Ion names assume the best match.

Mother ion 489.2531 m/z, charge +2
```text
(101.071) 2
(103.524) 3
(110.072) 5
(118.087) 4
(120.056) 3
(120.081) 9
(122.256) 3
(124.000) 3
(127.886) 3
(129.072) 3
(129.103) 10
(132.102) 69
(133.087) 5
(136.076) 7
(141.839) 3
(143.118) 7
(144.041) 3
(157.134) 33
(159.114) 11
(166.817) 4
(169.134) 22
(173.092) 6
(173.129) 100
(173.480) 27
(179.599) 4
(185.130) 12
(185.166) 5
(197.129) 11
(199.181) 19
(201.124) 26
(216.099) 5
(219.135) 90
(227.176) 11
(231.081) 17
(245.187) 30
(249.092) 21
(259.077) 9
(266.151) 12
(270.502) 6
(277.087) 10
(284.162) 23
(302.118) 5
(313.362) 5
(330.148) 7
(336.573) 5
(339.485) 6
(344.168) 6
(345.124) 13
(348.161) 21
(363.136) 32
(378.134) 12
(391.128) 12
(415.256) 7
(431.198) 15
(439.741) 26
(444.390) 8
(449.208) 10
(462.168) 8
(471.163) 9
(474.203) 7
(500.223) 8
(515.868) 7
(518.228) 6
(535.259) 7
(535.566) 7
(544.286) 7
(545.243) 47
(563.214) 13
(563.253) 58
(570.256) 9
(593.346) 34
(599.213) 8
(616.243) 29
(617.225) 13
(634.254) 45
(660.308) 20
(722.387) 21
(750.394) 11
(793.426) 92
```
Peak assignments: {"132.102": "y1 +I", "219.135": "y2 +S", "415.256": "y4 +PV", "201.124": "b2 +SL", "348.161": "b3 +M[+15.9949]", "449.208": "b4 +T", "563.253": "b5 +N", "660.308": "b6 +P", "284.162": "b3-CH4SO", "330.148": "b3-H2O", "431.198": "b4-H2O", "545.243": "b5-H2O", "173.129": "a2", "535.259": "a5", "345.124": "int M[+15.9949]TN-H2O", "363.136": "int M[+15.9949]TN"}
Rank 1: SLM[+15.9949]TNPVSI
Certainty: near certain, 99%
Modifications: oxidation on M3; Chemical formula: C41H72N10O15S; Monoisotopic mass: 976.4899 Da; Precursor mass error: +1.8 ppm; Share of listed intensity explained: 42%; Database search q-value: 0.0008; Source protein: E3 ubiquitin-protein ligase TRIM38 (TRIM38, O00635); Organism: Homo sapiens; Stretches of unproven order: S1-L2

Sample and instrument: Sample organism: Homo sapiens. Sample conditions: run type: fraction series; strain: SK-N-MC expressing HLA-A*02:01; material: cells; health: Ewing sarcoma; treatment: untreated; extract: HLA class I peptides (bb7.2 immunoprecipitation); fraction: 1. Keep in mind that nobody digested this sample with a protease before measuring it. Spectra from Orbitrap Fusion.